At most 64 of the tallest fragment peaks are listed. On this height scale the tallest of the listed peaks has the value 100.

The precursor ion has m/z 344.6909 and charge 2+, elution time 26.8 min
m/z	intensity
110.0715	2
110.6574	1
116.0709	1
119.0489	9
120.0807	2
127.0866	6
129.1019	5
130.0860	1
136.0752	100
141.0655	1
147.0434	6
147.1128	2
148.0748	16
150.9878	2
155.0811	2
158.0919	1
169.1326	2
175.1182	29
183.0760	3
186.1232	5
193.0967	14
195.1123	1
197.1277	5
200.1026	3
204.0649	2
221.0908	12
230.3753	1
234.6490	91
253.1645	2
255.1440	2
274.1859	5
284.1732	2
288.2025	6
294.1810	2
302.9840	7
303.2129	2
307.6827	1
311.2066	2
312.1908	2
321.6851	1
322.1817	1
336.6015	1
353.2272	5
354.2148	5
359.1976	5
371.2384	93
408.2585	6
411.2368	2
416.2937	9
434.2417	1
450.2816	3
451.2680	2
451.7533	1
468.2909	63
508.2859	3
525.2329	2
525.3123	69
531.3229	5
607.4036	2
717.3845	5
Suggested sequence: YGPPVR
P(correct): 99%
Modified residues: none
Elemental formula: C32H49N9O8
Calculated mass: 687.3704 Da
Precursor error: -4.6 ppm
Explained intensity: 80%
Observed mass: 687.367 Da
Order not fixed by the main ion series: none
Identified fragments: 136.08 = imm. Y, 371.24 = y3, 234.65 = y4^2, 525.31 = y5, 468.29 = y4, 175.12 = y1, 193.10 = a2, 221.09 = b2, 127.09 = internal-GP-CO, 197.13 = internal-PV, 354.21 = y3-NH3, 274.19 = y2, 353.23 = y3-H2O, 450.28 = y4-H2O, 508.29 = y5-NH3, 155.08 = internal-GP, 451.27 = y4-NH3, 169.13 = internal-PV-CO, 294.18 = internal-PPV, 158.09 = y1-NH3, 195.11 = internal-PP

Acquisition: Origin (species): Homo sapiens. Fragmentation type: HCD.